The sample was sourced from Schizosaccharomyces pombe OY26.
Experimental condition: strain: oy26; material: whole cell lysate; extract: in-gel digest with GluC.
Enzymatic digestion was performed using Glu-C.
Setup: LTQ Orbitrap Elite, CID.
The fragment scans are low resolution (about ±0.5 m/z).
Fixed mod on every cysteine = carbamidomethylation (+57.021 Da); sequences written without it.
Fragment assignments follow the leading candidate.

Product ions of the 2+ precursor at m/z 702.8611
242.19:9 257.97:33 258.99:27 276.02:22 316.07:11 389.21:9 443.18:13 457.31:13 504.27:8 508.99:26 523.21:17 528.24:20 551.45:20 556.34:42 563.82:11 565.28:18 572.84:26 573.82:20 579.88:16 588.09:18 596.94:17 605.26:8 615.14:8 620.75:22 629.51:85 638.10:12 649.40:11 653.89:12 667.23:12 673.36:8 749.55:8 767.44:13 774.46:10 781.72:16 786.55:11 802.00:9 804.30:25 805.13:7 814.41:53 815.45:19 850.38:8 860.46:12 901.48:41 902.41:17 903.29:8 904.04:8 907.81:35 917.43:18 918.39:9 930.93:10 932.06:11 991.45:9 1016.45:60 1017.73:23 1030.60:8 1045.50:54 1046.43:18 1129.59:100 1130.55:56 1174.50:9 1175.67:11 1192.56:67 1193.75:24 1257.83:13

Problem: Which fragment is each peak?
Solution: 276.02: y2 +QE; 389.21: y3 +I; 504.27: y4 +D; 860.46: y7 +RIS; 991.45: y8 +M; 1192.56: y11 +GGS; 596.94: y11^2; 814.41: b8; 901.48: b9 +S; 1016.45: b10 +D; 1129.59: b11 +I; 629.51: b12^2 +Q; 1174.50: y11-H2O; 242.19: a3; 673.36: a7; 815.45: b8 M+1; 902.41: b9 M+1; 1130.55: b11 M+1; 1193.75: y11 M+1

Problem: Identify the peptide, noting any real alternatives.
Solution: IVGGSMRISDIQE
Confidence: very strong
Also possible: nothing close

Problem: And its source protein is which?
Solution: Probable asparagine--tRNA ligase, cytoplasmic (nrs1, O94567), residues 492 to 504.